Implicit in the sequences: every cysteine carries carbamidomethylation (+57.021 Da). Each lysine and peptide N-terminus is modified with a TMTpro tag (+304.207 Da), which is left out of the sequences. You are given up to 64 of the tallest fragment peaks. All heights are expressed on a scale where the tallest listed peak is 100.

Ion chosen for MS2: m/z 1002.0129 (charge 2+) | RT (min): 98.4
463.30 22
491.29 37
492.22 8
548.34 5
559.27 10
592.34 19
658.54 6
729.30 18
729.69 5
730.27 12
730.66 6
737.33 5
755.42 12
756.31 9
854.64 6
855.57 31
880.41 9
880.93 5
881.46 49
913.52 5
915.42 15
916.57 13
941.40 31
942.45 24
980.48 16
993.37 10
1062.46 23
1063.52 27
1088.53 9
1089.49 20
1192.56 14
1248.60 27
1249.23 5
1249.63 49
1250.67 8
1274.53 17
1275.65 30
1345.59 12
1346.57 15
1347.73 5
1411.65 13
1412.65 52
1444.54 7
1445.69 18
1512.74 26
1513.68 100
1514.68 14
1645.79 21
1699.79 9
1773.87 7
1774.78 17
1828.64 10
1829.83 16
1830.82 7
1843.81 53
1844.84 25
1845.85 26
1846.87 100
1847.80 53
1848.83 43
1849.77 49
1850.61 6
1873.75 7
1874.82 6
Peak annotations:
mz,ion
559.27,y5
658.54,y6
729.30,y7
915.42,y9
1062.46,y10
1248.60,y12
1411.65,y13
1512.74,y14
491.29,b1
592.34,b2
755.42,b3
941.40,b5
1088.53,b6
1274.53,b8
1345.59,b9
737.33,b3-H2O
463.30,a1
913.52,a5
492.22,b1 M+1
942.45,b5 M+1
Best candidate: WTYGEFGEAVAELAR (confident, 99%)
Mods: only the fixed ones
Formula: C86[13C]7H136N20[15N]2O27
Intensity explained: 26%
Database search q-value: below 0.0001
Source protein: Acetoacetyl-CoA synthetase / Long-chain-fatty-acid--CoA ligase (KY5_6528, A0A291QJ60)
Position in protein: 58-72
Precursor neutral mass: 2002.011 Da
Stretches of unproven order: G4-E5, G7-E8, A11-R15

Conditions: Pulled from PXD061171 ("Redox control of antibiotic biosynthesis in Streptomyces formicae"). Sample from Streptomyces formicae. Experimental condition: material: whole-cell biomass; medium: SFM agar; time: 5 days growth. Digestion of the proteins employed trypsin. Mass spectrometer Orbitrap Eclipse, fragmentation CID. Fragment m/z values are accurate only to about 0.5.